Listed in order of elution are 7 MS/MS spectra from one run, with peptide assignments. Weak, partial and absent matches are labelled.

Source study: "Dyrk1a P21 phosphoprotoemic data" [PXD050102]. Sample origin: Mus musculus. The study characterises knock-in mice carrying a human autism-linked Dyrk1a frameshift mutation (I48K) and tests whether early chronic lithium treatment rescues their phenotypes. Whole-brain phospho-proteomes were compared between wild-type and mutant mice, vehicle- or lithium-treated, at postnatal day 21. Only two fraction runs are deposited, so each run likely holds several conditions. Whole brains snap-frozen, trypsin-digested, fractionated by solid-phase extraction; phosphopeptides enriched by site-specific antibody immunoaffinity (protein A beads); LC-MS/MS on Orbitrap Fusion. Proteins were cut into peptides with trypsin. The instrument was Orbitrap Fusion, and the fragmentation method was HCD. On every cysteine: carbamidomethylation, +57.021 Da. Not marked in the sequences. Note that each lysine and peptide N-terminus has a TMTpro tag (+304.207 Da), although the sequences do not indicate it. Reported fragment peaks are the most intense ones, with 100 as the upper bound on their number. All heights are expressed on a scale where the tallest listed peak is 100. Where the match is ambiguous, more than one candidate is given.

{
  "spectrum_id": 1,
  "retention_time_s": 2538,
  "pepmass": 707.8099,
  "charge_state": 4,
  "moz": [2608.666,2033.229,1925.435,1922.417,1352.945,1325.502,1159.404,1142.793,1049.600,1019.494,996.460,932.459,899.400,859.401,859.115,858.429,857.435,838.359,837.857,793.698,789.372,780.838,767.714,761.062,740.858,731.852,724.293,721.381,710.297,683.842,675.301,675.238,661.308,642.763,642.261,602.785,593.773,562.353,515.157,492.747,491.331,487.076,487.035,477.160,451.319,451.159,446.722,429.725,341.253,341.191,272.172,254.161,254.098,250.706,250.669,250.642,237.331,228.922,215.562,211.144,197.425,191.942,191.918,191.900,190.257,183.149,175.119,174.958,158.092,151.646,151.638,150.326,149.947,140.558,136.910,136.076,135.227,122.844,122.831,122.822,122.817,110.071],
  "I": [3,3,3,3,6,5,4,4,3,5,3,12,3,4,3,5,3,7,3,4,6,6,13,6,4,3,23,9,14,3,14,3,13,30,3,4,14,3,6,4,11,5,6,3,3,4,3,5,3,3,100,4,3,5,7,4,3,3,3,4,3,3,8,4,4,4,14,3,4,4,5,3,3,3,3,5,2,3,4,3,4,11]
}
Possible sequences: {"SQNSHGS(+79.97)SDYINASPIM(+15.99)DHDPR": 0.90, "SQNSHGSS(+79.97)DYINASPIM(+15.99)DHDPR": 0.10}
Matched intensity: 53%
From protein: Receptor-type tyrosine-protein phosphatase N2 (Ptprn2, P80560)
Protein positions: 777-798
Protein's organism: Mus musculus
Precursor neutral mass: 2827.210 Da
Fragment matches for the first candidate: 110.071 Imm-H, 136.076 Imm-Y, 158.092 y1-NH3, 175.119 y1, 183.149 int. PI-CO, 211.144 int. PI, 254.161 y2-H2O, 272.172 y2, 429.725 b5++, 492.747 b7-H3PO4++, 515.157 int. M(+15.99)DHD, 593.773 b9-H3PO4++, 642.763 b9++, 675.301 b10-H3PO4++, 721.381 b4, 724.293 b10++, 731.852 b11-H3PO4++, 780.838 b11++, 837.857 b12++, 858.429 b5, 899.400 y7, 932.459 y8-CH4SO, 996.460 y8, 1019.494 y9-CH4SO

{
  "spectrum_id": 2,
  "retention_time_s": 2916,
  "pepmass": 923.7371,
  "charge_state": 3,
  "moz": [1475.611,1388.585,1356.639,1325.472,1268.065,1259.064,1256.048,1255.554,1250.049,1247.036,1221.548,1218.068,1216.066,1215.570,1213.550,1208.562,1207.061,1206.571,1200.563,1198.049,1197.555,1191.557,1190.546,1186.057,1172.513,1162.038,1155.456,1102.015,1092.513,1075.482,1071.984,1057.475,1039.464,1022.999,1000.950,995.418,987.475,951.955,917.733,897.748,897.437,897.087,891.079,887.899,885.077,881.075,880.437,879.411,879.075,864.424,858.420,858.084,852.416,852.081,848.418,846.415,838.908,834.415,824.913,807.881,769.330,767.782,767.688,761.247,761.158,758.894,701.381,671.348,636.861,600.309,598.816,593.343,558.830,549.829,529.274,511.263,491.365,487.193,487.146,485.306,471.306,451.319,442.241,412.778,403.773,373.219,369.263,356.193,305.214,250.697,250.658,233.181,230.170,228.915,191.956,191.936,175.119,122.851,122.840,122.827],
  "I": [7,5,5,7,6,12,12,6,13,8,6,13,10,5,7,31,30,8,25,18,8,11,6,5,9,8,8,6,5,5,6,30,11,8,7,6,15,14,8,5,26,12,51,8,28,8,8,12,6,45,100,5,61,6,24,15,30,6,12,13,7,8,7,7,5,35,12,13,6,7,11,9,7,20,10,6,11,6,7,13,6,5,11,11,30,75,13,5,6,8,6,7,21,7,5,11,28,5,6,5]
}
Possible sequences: {"KS(+79.97)YESSEDCPEAASS(+79.97)PTR": 0.95}
Matched intensity: 41%
From protein: RNA demethylase ALKBH5 (Alkbh5, Q3TSG4)
Protein positions: 371-388
Protein's organism: Mus musculus
Precursor neutral mass: 2768.189 Da
Fragment matches: 175.119 y1, 305.214 cleaved tag, 356.193 y3-NH3, 369.263 b1++, 373.219 y3, 403.773 b2-H3PO4++, 442.241 y4-H3PO4, 485.306 b3-H3PO4++, 529.274 y5-H3PO4, 549.829 b4-H3PO4++, 593.343 b5-H3PO4++, 598.816 b4++, 600.309 y6-H3PO4, 636.861 b6-H3PO4++, 671.348 y7-H3PO4, 701.381 b7-H3PO4++, 758.894 b8-H3PO4++, 769.330 y7, 807.881 b8++, 838.908 b9-H3PO4++, 887.899 b9++, 891.079 p-H3PO4+++, 897.437 y9-H3PO4, 917.733 p-H2O+++, 951.955 b11-H3PO4++, 987.475 b12-H3PO4++, 995.418 y9, 1000.950 b11++, 1022.999 b13-H3PO4++, 1057.475 y10-H3PO4, 1071.984 b13++, 1155.456 y10, 1172.513 y11-H3PO4, 1388.585 y13-H3PO4, 1475.611 y14-H3PO4

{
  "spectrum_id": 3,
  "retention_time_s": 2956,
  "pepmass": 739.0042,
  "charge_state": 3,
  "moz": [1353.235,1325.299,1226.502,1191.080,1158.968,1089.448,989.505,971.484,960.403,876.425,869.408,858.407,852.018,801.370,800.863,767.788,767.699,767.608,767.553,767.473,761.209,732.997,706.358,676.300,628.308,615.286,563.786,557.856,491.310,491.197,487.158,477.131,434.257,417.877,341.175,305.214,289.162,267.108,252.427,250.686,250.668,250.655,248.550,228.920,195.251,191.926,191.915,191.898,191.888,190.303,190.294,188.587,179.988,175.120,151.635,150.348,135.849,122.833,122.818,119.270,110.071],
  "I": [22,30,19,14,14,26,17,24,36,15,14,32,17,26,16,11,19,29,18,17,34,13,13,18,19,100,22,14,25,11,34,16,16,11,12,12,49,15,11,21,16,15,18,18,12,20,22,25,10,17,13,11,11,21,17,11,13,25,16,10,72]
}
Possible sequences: {"Y(+79.97)QLSIHETEDPNDNR": 0.99}
Matched intensity: 41%
From protein: Sodium/potassium-transporting ATPase subunit alpha-3 (Atp1a3, Q6PIC6)
Protein positions: 478-492
Protein's organism: Mus musculus
Precursor neutral mass: 2213.991 Da
Fragment matches: 110.071 Imm-H, 175.120 y1, 267.108 int. HE, 289.162 y2, 305.214 cleaved tag, 563.786 b6++, 615.286 y5, 628.308 b7++, 676.300 b2, 732.997 p-H2O+++, 800.863 b10++, 801.370 b10++ isotope, 858.407 b4-H2O, 876.425 b4, 960.403 y8, 989.505 b5, 1089.448 y9, 1226.502 y10

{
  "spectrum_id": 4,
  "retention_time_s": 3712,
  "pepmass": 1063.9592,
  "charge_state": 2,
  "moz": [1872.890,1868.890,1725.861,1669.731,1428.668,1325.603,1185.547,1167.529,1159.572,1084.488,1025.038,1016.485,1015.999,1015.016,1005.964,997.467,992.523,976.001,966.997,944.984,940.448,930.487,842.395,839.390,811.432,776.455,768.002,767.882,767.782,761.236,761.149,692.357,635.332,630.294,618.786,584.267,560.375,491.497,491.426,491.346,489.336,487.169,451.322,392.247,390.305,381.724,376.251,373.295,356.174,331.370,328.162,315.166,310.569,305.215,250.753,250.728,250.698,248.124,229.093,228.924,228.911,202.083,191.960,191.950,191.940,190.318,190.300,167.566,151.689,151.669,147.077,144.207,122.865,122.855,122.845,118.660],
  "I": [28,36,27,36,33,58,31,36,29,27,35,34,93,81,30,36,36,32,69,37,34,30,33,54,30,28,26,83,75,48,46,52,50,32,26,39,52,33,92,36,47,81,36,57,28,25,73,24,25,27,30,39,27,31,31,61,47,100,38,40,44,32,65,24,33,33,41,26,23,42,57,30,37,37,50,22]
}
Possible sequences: {"SENGM(+15.99)TGSTSS(+79.97)LNNVTQ": 0.80, "SENGM(+15.99)TGSTS(+79.97)SLNNVTQ": 0.15}
From protein: FSD1-like protein (Fsd1l, Q8BYN5)
Protein positions: 491-507
Protein's organism: Mus musculus
Precursor neutral mass: 2125.904 Da
Fragment matches for the first candidate: 147.077 y1, 248.124 y2, 305.215 cleaved tag, 392.247 b1, 635.332 b3, 692.357 b4, 839.390 b5, 940.448 b6, 997.467 b7, 1084.488 b8, 1167.529 b9-H2O, 1185.547 b9

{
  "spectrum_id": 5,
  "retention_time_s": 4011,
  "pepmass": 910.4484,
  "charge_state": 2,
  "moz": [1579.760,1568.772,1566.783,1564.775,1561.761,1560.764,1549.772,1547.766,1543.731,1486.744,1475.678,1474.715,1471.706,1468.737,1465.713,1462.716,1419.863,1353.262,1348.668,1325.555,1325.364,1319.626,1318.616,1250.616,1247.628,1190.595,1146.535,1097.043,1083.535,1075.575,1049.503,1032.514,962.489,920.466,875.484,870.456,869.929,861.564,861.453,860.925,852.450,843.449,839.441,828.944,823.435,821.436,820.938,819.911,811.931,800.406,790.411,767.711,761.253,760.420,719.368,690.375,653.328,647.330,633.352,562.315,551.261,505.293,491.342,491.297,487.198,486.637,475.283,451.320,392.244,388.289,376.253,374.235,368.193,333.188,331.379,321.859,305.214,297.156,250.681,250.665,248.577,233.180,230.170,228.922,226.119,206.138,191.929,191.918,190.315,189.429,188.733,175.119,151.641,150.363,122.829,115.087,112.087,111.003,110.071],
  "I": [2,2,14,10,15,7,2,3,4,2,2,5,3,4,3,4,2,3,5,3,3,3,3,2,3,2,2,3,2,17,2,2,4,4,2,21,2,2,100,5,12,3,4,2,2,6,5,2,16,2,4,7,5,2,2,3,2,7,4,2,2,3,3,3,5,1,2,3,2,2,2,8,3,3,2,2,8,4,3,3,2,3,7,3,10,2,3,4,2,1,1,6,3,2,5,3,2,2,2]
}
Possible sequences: {"S(+79.97)TGDITAAGVTEASR": 0.98}
Matched intensity: 34%
From protein: Tight junction protein 2 (Tjp2, Q9Z0U1)
Protein positions: 441-455
Protein's organism: Mus musculus
Precursor neutral mass: 1818.882 Da
Fragment matches: 112.087 Imm-R-NH3, 175.119 y1, 305.214 cleaved tag, 333.188 y3, 475.283 b2-H3PO4, 647.330 b4-H3PO4, 719.368 y7, 760.420 b5-H3PO4, 790.411 y8, 861.453 y9, 962.489 y10, 1075.575 y11, 1190.595 y12, 1247.628 y13, 1348.668 y14

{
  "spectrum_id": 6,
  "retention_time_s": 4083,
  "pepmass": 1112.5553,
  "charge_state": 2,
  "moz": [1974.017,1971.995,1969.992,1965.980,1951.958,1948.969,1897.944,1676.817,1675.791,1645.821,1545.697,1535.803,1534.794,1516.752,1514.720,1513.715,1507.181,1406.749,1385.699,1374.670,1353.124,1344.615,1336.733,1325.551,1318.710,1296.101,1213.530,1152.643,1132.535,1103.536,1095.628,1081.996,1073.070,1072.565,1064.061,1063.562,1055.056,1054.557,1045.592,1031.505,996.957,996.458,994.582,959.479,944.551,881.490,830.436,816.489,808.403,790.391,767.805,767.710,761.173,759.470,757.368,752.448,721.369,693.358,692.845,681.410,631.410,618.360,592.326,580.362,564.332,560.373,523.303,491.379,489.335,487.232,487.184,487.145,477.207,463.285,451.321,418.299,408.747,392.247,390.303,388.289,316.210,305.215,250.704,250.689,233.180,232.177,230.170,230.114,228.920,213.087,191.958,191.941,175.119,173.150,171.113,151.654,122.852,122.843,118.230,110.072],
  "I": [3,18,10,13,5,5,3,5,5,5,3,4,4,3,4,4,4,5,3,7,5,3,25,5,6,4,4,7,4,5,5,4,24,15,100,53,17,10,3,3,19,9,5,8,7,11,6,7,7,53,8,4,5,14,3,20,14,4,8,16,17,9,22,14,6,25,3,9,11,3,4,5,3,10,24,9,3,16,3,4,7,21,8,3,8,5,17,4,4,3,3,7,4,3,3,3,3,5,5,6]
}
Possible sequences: {"SAEES(+79.97)PSGTLEATEK": 0.90, "SAEESPS(+79.97)GTLEATEK": 0.10}
Matched intensity: 48%
Precursor neutral mass: 2223.096 Da
Fragment matches for the first candidate: 305.215 cleaved tag, 392.247 b1, 451.321 y1, 463.285 b2, 564.332 a3, 580.362 y2, 592.326 b3, 681.410 y3, 721.369 b4, 752.448 y4, 790.391 b5-H3PO4, 881.490 y5, 994.582 y6, 1031.505 b8-H3PO4, 1063.562 p-H3PO4++, 1064.061 p-H3PO4++ isotope, 1095.628 y7, 1103.536 p-H2O++, 1132.535 b9-H3PO4, 1152.643 y8, 1318.710 y10-H2O, 1336.733 y10, 1374.670 b11-H3PO4, 1534.794 y12-H3PO4, 1535.803 y12-H3PO4 isotope, 1675.791 b14-H3PO4

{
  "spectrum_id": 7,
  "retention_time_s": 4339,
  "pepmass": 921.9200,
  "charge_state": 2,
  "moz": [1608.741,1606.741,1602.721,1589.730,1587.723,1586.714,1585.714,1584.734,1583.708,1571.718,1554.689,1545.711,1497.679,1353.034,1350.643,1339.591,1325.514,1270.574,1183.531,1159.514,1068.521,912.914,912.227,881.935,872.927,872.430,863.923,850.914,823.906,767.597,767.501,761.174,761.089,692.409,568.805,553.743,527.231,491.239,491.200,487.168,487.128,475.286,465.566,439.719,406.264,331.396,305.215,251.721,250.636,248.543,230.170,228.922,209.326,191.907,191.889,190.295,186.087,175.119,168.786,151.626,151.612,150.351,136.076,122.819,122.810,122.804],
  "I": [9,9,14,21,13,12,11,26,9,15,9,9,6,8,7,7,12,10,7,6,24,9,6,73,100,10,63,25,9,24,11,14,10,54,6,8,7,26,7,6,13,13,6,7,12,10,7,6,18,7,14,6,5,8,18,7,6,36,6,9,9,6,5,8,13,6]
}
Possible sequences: {"TS(+79.97)SDCTDAAYIVR": 0.95}
Matched intensity: 29%
From protein: Transient receptor potential cation channel subfamily M member 3 (Trpm3, J9SQF3)
Protein positions: 1310-1322
Protein's organism: Mus musculus
Precursor neutral mass: 1841.825 Da
Fragment matches: 136.076 Imm-Y, 175.119 y1, 305.215 cleaved tag, 406.264 b1, 475.286 b2-H3PO4, 692.409 y6, 872.927 p-H3PO4++, 912.914 p-H2O++, 1068.521 y9, 1183.531 y10, 1270.574 y11, 1339.591 y12-H3PO4